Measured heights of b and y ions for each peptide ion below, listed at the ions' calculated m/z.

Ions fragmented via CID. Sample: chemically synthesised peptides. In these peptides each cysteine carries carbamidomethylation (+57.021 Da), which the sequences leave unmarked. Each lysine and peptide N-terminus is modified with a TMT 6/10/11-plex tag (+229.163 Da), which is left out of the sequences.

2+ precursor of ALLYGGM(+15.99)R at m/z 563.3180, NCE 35
175.119 20 y1
300.134 4 y5 2+
301.207 49 b1
322.154 2 y2
379.176 5 y3
413.218 3 y7 2+
414.291 63 b2
436.197 22 y4
527.375 100 b3
599.261 34 y5
690.439 70 b4
712.345 36 y6
747.460 30 b5
804.482 60 b6
825.429 43 y7
951.517 44 b7

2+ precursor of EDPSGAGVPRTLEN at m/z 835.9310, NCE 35
359.213 9 b1
474.240 100 b2
598.317 5 b10 2+
648.841 2 b11 2+
658.325 4 b4
705.383 3 b12 2+
715.346 4 b5
729.389 10 y6
769.904 23 b13 2+
786.383 8 b6
843.405 4 b7
885.479 3 y8
942.473 15 b8
1013.537 3 y10
1197.622 94 y12
1312.649 3 y13

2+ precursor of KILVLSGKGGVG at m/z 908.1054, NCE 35
501.811 2 y9 2+
556.894 1 b6 2+
558.353 2 y10 2+
587.428 91 b1
646.409 7 y5
700.512 30 b2
703.430 24 y6
764.034 58 b8 2+
790.462 38 y7
792.544 31 b9 2+
813.596 52 b3
821.055 57 b10 2+
870.589 100 b11 2+
912.665 22 b4
1002.615 25 y9
1025.749 28 b5
1112.781 12 b6
1115.699 34 y10
1169.802 4 b7
1228.783 37 y11
1584.082 3 b9
1641.103 3 b10

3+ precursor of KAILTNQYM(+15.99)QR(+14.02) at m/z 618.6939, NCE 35
189.135 6 y1
294.218 10 b1 2+
317.193 11 y2
329.736 39 b2 2+
386.278 100 b3 2+
435.200 3 y6 2+
442.820 63 b4 2+
464.229 12 y3
493.344 45 b5 2+
542.266 7 y8 2+
550.366 52 b6 2+
587.428 41 b1
614.395 7 b7 2+
627.292 12 y4
634.327 4 y10 2+
658.465 2 b2
695.927 40 b8 2+
755.350 12 y5
769.444 24 b9 2+
771.549 11 b3
833.474 33 b10 2+
869.393 19 y6
884.633 6 b4
970.441 18 y7
985.681 6 b5
1083.525 21 y8
1099.724 2 b6

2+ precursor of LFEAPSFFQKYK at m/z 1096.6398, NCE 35
343.254 10 b1
376.276 5 y1
490.323 16 b2
539.339 8 y2
619.365 58 b3
659.900 2 y6 2+
690.402 43 b4
751.942 24 y8 2+
787.455 27 b5
827.474 10 b10 2+
851.982 5 y10 2+
874.487 4 b6
896.597 11 y3
909.006 12 b11 2+
925.516 14 y11 2+
1021.556 6 b7
1024.656 10 y4
1168.624 7 b8
1171.724 13 y5
1296.683 6 b9
1318.792 7 y6
1405.824 6 y7
1502.877 100 y8
1573.914 44 y9
1653.940 7 b10
1702.957 15 y10
1817.004 7 b11
1850.025 19 y11

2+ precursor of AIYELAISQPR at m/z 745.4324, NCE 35
272.172 10 y2
300.677 2 y5 2+
301.207 49 b1
400.230 8 y3
414.291 50 b2
457.259 1 y8 2+
487.262 23 y4
577.355 28 b3
595.332 1 y10 2+
600.346 21 y5
671.383 39 y6
706.397 79 b4
784.468 68 y7
819.481 38 b5
890.518 72 b6
913.510 39 y8
1003.603 43 b7
1076.573 100 y9
1090.635 17 b8
1189.658 60 y10
1218.693 13 b9
1315.746 4 b10